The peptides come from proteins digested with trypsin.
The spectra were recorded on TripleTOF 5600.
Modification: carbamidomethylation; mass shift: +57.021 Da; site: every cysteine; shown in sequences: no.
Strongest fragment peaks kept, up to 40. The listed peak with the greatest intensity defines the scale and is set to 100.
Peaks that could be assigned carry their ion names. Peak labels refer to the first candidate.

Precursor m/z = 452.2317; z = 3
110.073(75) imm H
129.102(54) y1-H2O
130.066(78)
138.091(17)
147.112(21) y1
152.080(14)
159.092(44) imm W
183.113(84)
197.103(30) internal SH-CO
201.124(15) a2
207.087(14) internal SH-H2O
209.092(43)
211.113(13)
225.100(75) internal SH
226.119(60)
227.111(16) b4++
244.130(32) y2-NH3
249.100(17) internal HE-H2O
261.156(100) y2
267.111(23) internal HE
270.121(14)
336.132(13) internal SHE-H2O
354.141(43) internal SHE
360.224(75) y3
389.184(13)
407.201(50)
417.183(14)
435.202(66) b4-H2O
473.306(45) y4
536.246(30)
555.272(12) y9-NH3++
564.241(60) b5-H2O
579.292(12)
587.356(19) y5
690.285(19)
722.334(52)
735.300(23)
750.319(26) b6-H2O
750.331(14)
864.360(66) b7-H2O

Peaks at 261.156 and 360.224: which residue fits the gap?
The interval measures 99.068 and matches valine (V), residue mass 99.068.

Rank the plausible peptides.
EVSHEWNLVNK
Assignment confidence: almost certain, 99%

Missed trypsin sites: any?
There are none.

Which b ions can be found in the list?
b4.

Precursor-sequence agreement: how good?
Using the theoretical m/z of 452.2298, one obtains an error of +4.1 ppm.

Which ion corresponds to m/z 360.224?
m/z 360.224 is due to y3, that is, the last 3 residues (VNK), charge 1+.